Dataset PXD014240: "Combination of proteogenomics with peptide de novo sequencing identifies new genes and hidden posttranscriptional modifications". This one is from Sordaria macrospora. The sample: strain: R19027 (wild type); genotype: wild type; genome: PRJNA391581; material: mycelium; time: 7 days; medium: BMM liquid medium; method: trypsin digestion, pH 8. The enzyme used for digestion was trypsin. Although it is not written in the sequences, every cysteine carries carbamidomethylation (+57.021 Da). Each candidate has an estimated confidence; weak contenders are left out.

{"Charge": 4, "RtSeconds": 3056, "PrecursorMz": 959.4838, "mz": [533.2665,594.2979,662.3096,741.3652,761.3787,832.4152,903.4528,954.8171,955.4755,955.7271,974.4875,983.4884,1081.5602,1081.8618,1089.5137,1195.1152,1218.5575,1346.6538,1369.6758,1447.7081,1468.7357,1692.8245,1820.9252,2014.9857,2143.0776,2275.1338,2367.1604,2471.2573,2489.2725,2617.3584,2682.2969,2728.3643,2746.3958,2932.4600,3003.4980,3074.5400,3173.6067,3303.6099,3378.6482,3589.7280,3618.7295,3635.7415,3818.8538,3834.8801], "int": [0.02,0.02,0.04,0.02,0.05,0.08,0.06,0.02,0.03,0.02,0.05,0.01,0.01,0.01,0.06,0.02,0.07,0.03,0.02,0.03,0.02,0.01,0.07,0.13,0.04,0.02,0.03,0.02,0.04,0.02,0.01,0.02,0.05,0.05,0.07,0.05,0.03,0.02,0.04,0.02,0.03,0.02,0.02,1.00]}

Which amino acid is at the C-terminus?
Arginine, i.e. R.

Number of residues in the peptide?
A total of 35 residues.

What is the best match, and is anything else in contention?
AKQEHFLEVASEVSHKPVEEITKEDAAAVESAEAR (prob. 99%)

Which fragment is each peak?
533.2665 y5 | 662.3096 y6 | 761.3787 y7 | 832.4152 y8 | 903.4528 y9 | 974.4875 y10 | 1089.5137 y11 | 1218.5575 y12 | 1346.6538 y13 | 1447.7081 y14 | 2014.9857 y19 | 2143.0776 y20 | 2367.1604 y22 | 2682.2969 y25 | 3378.6482 y31 | 3635.7415 y33 | 594.2979 b5 | 741.3652 b6 | 983.4884 b8 | 1369.6758 b12 | 1468.7357 b13 | 1692.8245 b15 | 1820.9252 b16 | 2275.1338 b20 | 2489.2725 b22 | 2617.3584 b23 | 2746.3958 b24 | 2932.4600 b26 | 3003.4980 b27 | 3074.5400 b28 | 3173.6067 b29 | 3589.7280 b33 | 3618.7295 y33-NH3 | 2471.2573 b22-H2O | 2728.3643 b24-H2O

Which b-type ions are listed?
b5, b6, b8, b12, b13, b15, b16, b20, b22, b23, b24, b26, b27, b28, b29 and b33.

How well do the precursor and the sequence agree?
Since the calculated m/z is 959.4841, the error works out to -0.3 ppm.

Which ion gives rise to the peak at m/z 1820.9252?
The signal at m/z 1820.9252 is annotated b16: the first 16 residues (AKQEHFLEVASEVSHK), charge 1+.